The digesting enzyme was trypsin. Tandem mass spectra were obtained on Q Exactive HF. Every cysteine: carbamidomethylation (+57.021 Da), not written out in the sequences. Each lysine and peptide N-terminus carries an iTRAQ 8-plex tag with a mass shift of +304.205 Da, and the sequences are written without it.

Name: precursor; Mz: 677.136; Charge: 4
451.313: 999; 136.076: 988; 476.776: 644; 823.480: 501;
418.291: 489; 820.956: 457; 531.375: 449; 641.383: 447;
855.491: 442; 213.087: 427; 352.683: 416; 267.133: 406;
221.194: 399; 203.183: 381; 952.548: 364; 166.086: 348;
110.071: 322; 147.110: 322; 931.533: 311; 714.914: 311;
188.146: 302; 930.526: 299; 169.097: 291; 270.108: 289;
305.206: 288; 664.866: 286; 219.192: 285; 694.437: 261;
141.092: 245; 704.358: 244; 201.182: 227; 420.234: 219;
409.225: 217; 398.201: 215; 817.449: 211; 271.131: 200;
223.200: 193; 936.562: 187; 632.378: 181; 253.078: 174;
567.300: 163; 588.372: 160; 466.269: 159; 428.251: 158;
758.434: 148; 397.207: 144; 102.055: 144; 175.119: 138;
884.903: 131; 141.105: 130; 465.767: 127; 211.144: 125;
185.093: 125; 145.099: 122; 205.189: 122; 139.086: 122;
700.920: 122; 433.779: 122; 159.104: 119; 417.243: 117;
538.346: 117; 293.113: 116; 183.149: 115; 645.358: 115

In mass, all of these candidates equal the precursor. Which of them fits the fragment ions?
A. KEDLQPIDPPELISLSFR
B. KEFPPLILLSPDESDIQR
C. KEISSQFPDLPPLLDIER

C, KEISSQFPDLPPLLDIER. Match counts for b and y ions: 3 for A, 2 for B and 12 for C.

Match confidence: 99%
Labelled peaks: 175.12 is y1, 417.24 is y3, 645.36 is y5, 758.43 is y6, 855.49 is y7, 428.25 is y7 2+, 952.55 is y8, 476.78 is y8 2+, 433.78 is b2 2+, 641.38 is b6 2+, 714.91 is b7 2+, 820.96 is b9 2+, 632.38 is b6-H2O 2+, 102.06 is immonium E